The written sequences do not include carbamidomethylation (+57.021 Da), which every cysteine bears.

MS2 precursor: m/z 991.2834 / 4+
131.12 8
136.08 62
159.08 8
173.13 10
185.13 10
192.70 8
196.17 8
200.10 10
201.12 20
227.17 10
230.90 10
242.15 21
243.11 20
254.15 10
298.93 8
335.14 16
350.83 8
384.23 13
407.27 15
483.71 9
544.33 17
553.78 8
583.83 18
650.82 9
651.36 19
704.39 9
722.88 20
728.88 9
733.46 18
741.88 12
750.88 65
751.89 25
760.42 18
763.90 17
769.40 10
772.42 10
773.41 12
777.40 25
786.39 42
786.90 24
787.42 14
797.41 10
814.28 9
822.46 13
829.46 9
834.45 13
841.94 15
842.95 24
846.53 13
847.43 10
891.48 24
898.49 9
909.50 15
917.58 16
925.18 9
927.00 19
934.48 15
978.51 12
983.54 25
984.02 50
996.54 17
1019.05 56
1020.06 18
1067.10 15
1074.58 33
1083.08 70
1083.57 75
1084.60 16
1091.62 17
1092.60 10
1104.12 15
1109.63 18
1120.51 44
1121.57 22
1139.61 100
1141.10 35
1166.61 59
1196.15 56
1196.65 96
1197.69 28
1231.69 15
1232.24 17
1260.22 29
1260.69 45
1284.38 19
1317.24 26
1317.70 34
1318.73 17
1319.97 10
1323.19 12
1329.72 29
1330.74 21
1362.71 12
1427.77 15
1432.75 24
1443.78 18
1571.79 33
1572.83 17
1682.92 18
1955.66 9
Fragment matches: 136.08 [imm Y], 173.13 [a2], 201.12 [b2], 242.15 [GAI internal], 243.11 [NGA internal], 254.15 [b3-18], 335.14 [GYN internal], 384.23 [QALA internal], 407.27 [y3], 544.33 [y4], 583.83 [b12^2], 741.88 [b15-18^2], 750.88 [b15^2], 773.41 [y14^2], 777.40 [b16-18^2], 786.39 [b16^2], 822.46 [b8], 841.94 [y15^2], 842.95 [b17^2], 847.43 [y7], 891.48 [b9-18], 927.00 [y17^2], 934.48 [y8], 978.51 [b10-18], 983.54 [y18^2], 1019.05 [y19^2], 1074.58 [y20-17^2], 1083.08 [y20^2], 1120.51 [y10], 1139.61 [y21^2], 1166.61 [b12], 1196.15 [y22^2], 1196.65 [y22^2 M+1], 1231.69 [y23^2], 1571.79 [b16]
Leading candidate: LSAQLTHASSLGYNGAILQALAVHLALQGESSSEHFLK [probable]
Modified residues: none | Molecular formula: C176H281N49O55 | Precursor error: +8.8 ppm | Backbone bonds with an ion: 17 of 37 | Species: Homo sapiens | Order not fixed by the main ion series: L1-S2, A3-A8, S9-G12, Y13-G15, A22-V23, L25-Q28, G29-E30, S32-E34, F36-K38

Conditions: Taxonomy: Homo sapiens. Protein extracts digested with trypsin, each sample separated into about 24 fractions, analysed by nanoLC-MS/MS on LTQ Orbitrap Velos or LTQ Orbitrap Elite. Peptides were produced with trypsin as the protease. Method used for fragmentation: HCD.